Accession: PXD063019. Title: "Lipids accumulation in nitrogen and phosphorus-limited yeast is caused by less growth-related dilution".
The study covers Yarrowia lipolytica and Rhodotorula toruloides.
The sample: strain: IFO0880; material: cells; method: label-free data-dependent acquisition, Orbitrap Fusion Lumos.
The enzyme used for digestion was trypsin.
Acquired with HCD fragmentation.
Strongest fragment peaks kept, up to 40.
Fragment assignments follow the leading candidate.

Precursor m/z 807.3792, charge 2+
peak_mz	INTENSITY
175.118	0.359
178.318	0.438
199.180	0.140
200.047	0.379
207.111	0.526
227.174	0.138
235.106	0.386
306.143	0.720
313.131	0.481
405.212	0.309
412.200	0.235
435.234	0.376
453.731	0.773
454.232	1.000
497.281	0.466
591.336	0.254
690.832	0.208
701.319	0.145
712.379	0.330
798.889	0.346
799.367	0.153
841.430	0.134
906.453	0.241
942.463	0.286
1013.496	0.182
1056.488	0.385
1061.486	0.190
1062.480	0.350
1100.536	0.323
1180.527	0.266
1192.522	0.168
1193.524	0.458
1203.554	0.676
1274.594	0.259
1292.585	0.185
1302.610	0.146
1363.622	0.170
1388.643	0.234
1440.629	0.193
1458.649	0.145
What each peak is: 175.118 y1; 207.111 a2; 235.106 b2; 306.143 b3; 405.212 b4; 435.234 y3; 453.731 y6^2+; 591.336 y4; 906.453 y6; 1061.486 y8-NH3; 1192.522 y9-NH3
Suggested sequence: SFAVMGDWERPYR
ID confidence: high, 99%
Modifications: none
Chemical formula: C73H104N20O20S
Calculated monoisotopic mass: 1612.7456 Da
Precursor error: -1.1 ppm
Explained intensity: 33%
Bond coverage: 7 of 12
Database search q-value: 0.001
Order taken from the database: S1-F2, M5-D7, W8-E9, P11-Y12
Probably co-isolated: ILNSSSATEPC(+125.05)LVR (2+, m/z 807.91): 227.174 b2; 712.379 y5; 942.463 y7; 1100.536 y9; 1274.594 y11; 1388.643 y12